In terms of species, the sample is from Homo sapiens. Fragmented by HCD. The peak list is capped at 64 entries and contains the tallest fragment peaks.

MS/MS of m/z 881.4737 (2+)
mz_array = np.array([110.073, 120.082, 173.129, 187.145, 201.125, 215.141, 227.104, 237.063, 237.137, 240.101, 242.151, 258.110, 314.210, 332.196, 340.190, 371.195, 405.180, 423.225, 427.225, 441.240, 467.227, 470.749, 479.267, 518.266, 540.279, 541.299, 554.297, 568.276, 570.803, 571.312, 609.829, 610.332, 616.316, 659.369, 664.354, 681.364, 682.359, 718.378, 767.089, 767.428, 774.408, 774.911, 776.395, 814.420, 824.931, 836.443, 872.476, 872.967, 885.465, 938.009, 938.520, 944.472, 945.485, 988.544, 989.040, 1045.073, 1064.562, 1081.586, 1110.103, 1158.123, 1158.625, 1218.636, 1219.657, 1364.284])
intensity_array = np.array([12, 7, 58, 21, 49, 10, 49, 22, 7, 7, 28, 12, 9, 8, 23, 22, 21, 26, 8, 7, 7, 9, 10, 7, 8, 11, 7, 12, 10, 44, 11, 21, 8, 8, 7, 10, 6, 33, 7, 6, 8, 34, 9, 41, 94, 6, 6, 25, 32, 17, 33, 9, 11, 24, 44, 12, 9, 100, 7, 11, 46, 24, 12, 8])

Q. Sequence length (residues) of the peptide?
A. 16 residues.

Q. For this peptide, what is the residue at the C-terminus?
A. K (lysine).

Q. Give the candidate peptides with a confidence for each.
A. LTTEVHPVAPTHFGQK
ID confidence: near certain, 99%

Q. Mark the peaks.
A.
1081.586 y10
824.931 y15^2
814.420 y7
885.465 y8
872.967 parent-NH3^2
1218.636 y11
187.145 a2
110.073 imm H
609.829 y11^2
541.299 y10^2
215.141 b2
681.364 b6
479.267 y4
1064.562 y10-NH3
774.408 y14^2
659.369 y12^2
332.196 y3
616.316 y5
427.225 b4-H2O
467.227 int(TEVH)
120.082 imm F
872.476 parent-H2O^2

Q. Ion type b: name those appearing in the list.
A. b2 and b6.